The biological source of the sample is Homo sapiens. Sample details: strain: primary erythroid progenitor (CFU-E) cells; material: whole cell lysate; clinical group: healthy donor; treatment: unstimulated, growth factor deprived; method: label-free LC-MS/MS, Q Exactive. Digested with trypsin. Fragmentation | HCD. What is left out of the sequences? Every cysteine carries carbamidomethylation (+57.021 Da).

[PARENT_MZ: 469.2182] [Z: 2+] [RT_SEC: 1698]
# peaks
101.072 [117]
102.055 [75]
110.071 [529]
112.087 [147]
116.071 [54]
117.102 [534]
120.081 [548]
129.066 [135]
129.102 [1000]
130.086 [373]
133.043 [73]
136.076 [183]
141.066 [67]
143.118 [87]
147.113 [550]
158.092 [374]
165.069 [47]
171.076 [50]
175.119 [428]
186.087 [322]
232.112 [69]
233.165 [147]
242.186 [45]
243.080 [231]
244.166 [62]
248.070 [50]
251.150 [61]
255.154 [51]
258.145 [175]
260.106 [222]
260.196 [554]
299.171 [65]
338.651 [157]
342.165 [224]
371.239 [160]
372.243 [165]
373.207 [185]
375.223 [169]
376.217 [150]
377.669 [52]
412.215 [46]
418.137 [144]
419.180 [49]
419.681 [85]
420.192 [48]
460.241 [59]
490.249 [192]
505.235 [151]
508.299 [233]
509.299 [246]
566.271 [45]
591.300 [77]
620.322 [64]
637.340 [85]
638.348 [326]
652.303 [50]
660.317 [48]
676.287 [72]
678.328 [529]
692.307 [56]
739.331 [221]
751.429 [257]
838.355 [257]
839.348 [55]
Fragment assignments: 147.11 y1 +K, 260.20 y2 +L, 375.22 y3 +D, 490.25 y4 +N[+0.9840], 591.30 y5 +T, 678.33 y6 +S, 838.36 y7 +C, 419.68 y7^2, 260.11 b2 +VC, 129.10 y1-H2O, 130.09 y1-NH3, 242.19 y2-H2O, 660.32 y6-H2O, 232.11 a2, 133.04 C(cam) immonium
Likeliest peptide: VCSTN[+0.9840]DLK, 99%
Mods: deamidation on N5
Precursor error: -0.4 ppm
Bonds covered: 7 of 7
Protein match: Poly [ADP-ribose] polymerase 1 (PARP1, P09874)
Location: 255-262
Organism: Homo sapiens
Residues whose order the peaks leave open: none